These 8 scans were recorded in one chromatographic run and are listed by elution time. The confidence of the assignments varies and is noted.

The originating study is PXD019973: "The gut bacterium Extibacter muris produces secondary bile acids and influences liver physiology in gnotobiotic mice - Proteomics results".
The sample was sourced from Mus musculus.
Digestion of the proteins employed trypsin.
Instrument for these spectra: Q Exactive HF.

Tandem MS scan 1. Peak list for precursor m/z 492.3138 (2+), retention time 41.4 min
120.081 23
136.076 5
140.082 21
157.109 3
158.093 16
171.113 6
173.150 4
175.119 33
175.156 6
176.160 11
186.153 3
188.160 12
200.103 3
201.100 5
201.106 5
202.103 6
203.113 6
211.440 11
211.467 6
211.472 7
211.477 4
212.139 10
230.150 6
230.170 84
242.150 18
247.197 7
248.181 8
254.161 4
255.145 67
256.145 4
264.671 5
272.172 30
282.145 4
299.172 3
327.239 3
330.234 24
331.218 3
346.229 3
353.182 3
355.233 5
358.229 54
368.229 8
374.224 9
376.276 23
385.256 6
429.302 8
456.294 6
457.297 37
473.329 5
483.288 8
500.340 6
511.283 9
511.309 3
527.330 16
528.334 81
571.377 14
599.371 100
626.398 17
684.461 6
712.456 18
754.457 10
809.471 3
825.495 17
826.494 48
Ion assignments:
y1-H2O 157.11
y1-NH3 158.09
internal VA 171.11
y1 175.12
tag ion 230.17
internal VAA 242.15
y2-H2O 254.16
y2-NH3 255.15
y2 272.17
a1 330.23
internal VAAL 355.23
b1 358.23
y3-NH3 368.23
y3 385.26
a2 429.30
y4 456.29
b2 457.30
a3 500.34
b3-NH3 511.31
y5 527.33
b3 528.33
a4 571.38
b4 599.37
y6 626.40
a5 684.46
b5 712.46
Putative peptide: [TMT6plex]-QVAALPR
Est. probability: 0.99
Theoretical neutral mass: 982.6127 Da
Mass error: +0.4 ppm
Taxon: Mus musculus
Cleavage: one end was not made by the enzyme

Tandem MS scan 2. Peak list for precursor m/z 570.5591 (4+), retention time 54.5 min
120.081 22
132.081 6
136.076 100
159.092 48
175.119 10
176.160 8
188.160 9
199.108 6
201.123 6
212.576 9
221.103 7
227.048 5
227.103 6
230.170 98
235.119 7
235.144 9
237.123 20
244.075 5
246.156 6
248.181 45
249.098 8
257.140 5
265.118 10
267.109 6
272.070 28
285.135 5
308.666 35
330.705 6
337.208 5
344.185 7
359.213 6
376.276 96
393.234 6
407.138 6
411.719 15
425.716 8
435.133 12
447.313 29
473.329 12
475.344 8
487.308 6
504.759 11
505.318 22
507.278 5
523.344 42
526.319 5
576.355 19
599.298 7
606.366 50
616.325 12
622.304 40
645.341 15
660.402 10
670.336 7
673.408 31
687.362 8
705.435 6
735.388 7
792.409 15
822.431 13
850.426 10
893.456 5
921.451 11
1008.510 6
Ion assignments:
y1 175.12
tag ion 230.17
y2 246.16
y5-H2O++ 257.14
y10++ 507.28
Putative peptide: [TMT6plex]-N[Deamidated]SSPARTPPQASPARTSPAR
Est. probability: 0.35
Competing matches: [TMT6plex]-NSSPARTPPQASPARTSPAR as its M+1 isotope (0.20)
The 1 Da shift has two readings: isotope or deamidation.

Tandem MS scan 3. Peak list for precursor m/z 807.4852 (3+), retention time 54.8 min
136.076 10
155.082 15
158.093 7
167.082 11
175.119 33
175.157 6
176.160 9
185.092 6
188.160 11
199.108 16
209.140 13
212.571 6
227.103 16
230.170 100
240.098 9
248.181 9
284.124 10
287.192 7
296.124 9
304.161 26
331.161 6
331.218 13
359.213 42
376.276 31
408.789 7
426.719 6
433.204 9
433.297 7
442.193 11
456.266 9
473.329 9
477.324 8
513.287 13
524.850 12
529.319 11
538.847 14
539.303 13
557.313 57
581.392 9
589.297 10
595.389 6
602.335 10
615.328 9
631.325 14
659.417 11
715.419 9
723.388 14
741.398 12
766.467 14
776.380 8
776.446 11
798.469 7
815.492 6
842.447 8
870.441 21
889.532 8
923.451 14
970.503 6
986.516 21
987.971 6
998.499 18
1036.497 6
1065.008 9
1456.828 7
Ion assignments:
imm(Y) 136.08
tag ion 230.17
y1 376.28
b3++ 408.79
y2 477.32
b5++ 538.85
b6++ 595.39
b7++ 659.42
b9++ 766.47
y6 776.45
y7 889.53
Putative peptide: [TMT6plex]-KTK[TMT6plex]PYIQVDIGGGQTK[TMT6plex]
Est. probability: 0.60
Competing matches: K[TMT6plex]TK[TMT6plex]PYIQVDIGGGQTK[TMT6plex] (0.30)
Too few site-determining ions to place the modification firmly.
Taxon: Mus musculus

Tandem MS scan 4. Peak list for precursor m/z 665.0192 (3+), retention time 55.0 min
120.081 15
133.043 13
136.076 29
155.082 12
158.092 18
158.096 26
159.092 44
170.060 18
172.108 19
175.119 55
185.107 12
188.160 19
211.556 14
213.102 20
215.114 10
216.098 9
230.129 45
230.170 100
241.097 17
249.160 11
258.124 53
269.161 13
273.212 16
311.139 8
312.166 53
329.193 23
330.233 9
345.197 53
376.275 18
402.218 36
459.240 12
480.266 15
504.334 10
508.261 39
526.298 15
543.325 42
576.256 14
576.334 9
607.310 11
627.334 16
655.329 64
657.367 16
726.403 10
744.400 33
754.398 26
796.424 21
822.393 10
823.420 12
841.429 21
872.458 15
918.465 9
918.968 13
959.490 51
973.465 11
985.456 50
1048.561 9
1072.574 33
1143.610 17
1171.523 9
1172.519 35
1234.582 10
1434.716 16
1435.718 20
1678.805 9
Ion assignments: no assignments
Putative peptide: no confident match

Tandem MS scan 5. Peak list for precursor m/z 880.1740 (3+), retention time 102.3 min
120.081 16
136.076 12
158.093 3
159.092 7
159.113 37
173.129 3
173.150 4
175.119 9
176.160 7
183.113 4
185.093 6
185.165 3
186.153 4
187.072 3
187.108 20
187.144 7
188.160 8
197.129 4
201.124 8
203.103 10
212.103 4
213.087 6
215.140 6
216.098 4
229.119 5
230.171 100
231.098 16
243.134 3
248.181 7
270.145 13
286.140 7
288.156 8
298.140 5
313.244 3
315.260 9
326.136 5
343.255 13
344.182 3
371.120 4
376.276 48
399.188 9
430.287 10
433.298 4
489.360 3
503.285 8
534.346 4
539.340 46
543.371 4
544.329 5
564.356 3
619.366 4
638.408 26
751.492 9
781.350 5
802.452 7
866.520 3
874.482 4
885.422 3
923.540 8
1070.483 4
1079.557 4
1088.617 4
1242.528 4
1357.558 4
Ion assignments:
imm(Y) 136.08
y1-NH3 158.09
y1 175.12
tag ion 230.17
a1 315.26
b1 343.26
b2 430.29
b3 543.37
b6 802.45
y8 874.48
b8 1079.56
y10 1088.62
Putative peptide: [TMT6plex]-LSISGDYNLK[TMT6plex]TLMSPLGITR as its M+1 isotope
Est. probability: 0.90
Theoretical neutral mass: 2636.4977 Da
Taxon: Mus musculus

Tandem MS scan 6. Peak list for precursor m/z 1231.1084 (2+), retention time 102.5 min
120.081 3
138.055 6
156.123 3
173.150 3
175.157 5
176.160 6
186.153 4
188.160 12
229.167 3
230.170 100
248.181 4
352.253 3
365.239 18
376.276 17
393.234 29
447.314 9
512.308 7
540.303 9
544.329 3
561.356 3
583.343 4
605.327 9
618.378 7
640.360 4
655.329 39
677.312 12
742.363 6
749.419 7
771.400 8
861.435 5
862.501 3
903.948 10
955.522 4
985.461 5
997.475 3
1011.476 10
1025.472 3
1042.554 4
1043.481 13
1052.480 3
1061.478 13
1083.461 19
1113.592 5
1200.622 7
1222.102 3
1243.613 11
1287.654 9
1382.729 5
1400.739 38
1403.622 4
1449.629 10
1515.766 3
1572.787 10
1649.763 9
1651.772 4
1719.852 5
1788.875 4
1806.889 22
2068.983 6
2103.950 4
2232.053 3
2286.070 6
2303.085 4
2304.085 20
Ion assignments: no assignments
Putative peptide: unknown

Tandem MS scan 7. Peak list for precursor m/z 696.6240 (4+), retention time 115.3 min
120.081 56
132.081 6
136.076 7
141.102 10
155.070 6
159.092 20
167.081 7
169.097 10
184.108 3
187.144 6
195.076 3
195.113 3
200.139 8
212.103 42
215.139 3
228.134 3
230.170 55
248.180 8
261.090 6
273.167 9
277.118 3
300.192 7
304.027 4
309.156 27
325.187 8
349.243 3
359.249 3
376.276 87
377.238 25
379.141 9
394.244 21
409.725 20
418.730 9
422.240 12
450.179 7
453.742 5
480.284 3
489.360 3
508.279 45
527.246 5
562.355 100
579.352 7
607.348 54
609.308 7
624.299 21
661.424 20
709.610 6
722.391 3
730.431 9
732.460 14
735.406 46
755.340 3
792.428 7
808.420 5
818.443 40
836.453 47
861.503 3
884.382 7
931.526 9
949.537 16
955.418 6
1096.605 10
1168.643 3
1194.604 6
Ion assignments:
imm(F) 120.08
internal AP-CO 141.10
imm(W) 159.09
internal AP 169.10
internal PN-CO 184.11
internal TI-CO 187.14
internal PP 195.11
internal VQ-CO 200.14
internal PN 212.10
internal TI 215.14
internal VQ 228.13
tag ion 230.17
internal ME 261.09
y2-NH3++ 273.17
internal PPN 309.16
internal PNI 325.19
a1 349.24
y1-NH3 359.25
y1 376.28
b1 377.24
internal PPNI 422.24
a2 480.28
b2 508.28
internal PNISD 527.25
y2 562.36
a3 579.35
b3 607.35
internal PPNISD 624.30
y3 661.42
y4 732.46
b4 735.41
y12++ 808.42
b5-H2O 818.44
b5 836.45
y5 861.50
b6-H2O 931.53
b6 949.54
b7 1096.61
y8 1194.60
Putative peptide: [TMT6plex]-FMVQTIFAPPNISDMEAVWK[TMT6plex] as its M+1 isotope
Est. probability: 0.99
Theoretical neutral mass: 2781.4640 Da
Taxon: Mus musculus

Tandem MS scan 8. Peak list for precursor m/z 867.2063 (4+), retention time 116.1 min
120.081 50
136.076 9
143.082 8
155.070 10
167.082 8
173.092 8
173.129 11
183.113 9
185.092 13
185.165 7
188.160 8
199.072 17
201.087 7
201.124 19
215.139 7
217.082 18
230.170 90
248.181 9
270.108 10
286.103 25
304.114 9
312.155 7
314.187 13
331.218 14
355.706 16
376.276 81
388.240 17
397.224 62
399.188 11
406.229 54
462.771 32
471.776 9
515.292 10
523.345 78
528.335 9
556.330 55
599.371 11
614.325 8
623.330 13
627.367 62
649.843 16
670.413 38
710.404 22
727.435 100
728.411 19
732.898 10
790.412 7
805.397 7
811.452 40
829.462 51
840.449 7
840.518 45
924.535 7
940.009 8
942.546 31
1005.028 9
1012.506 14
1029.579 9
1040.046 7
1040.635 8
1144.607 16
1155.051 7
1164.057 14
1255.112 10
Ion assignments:
imm(F) 120.08
internal AA 143.08
internal AT 173.09
internal LS-CO 173.13
internal LS-H2O 183.11
internal DT-H2O 199.07
internal AE 201.09
internal LS 201.12
internal TL 215.14
internal DT 217.08
tag ion 230.17
internal SDT-H2O 286.10
internal SDT 304.11
b1 331.22
y4-NH3++ 355.71
y1 376.28
b2 388.24
y2 523.35
a4 528.34
b4 556.33
a5 599.37
b5 627.37
y3 670.41
b6-H2O 710.40
y4 727.44
b6 728.41
y12++ 790.41
b7-H2O 811.45
b7 829.46
y5 840.52
b8-H2O 924.54
y15++ 940.01
b8 942.55
b9 1029.58
y17++ 1040.05
y7 1040.64
b10 1144.61
Putative peptide: [TMT6plex]-TGPAATTLSDTAAAESLVDSSEVTVIGFFK[TMT6plex] and a sodium ion in place of a proton (+21.982 Da), position not fixed by the fragments
Est. probability: 0.90
Taxon: Mus musculus